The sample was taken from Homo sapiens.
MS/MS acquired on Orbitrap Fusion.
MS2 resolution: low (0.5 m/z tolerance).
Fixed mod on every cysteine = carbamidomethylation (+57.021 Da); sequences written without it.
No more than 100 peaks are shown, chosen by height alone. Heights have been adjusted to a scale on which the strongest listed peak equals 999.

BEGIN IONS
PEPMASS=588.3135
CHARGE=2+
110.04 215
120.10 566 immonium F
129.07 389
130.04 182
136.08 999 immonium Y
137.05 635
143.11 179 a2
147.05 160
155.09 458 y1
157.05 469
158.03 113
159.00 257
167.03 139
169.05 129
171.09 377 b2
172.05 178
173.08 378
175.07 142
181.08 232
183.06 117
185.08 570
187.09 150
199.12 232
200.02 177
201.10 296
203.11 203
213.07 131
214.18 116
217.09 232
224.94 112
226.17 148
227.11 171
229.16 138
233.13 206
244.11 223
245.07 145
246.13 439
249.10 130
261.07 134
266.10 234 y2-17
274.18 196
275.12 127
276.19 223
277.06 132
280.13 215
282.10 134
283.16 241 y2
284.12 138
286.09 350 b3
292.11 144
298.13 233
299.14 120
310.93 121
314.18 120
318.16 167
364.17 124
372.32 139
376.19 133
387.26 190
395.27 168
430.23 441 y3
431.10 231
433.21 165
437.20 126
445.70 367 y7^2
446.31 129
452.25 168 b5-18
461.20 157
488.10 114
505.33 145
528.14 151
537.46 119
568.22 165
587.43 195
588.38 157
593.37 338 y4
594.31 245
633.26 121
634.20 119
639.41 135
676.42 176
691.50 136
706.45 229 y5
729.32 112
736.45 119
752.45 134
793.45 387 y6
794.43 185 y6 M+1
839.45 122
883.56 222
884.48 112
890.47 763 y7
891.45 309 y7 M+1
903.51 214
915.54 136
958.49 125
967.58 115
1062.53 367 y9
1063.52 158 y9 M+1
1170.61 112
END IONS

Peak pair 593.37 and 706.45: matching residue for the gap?
Between the peaks lies a gap of 113.08, matching leucine or isoleucine (L/I), for which the residue mass is 113.08.

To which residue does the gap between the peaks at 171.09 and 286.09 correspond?
Here the gap is 115.00, a match for aspartate (D) with its residue mass of 115.03.

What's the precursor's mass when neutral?
The expression (m/z − 1.00728) × 2 evaluates to 1174.612 Da.

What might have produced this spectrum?
- IGDPSLYFQK[+8.0142]: 99%